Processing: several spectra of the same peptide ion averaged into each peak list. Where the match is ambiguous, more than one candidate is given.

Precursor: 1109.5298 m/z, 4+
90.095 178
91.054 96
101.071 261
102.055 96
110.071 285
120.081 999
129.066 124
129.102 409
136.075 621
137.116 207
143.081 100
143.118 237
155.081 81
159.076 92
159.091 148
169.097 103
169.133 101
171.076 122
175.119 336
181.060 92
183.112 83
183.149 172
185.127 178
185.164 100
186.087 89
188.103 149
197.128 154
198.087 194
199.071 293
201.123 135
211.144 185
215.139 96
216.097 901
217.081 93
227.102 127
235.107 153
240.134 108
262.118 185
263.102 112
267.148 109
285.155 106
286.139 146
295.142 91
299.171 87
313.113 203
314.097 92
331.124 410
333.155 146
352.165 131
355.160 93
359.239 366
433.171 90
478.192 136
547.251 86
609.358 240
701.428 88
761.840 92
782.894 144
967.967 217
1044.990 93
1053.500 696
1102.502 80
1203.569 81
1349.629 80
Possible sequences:
#1 NTDFFGLVDGLNFAVQYQGKN(deam)GNPSGEGFTSGVTNNGRDALR 55%
#2 another sequence or form 45%
Assignments:
* 120.081 = immonium F
* 216.097 = b2
* 1053.500 = y21^2
* 136.075 = immonium Y
* 331.124 = b3
* 359.239 = y3
* 175.119 = y1
* 199.071 = b2-17
* 101.071 = immonium Q
* 967.967 = y19^2
* 313.113 = b3-18
* 198.087 = b2-18
* 262.118 = int(NF)
* 185.127 = int(AL)
* 235.107 = int(DF-28)
* 188.103 = a2
* 286.139 = int(DGL)
* 333.155 = int(NFA)
* 782.894 = y15^2
* 478.192 = b4
* 201.123 = int(VT)
* 352.165 = int(FFG)
* 263.102 = int(DF)
* 267.148 = int(FF-28)
* 285.155 = int(GLN)
* 102.055 = immonium E
* 1044.990 = y21-17^2
* 217.081 = int(TD)
* 314.097 = b3-17
* 295.142 = int(FF)
* 186.087 = int(QG)
* 299.171 = int(AVQ)
* 183.112 = int(VT-18)
* 1203.569 = y24^2
* 1102.502 = y22-17^2

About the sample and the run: Sampled organism(s): Escherichia coli. Fragmentation mode: HCD.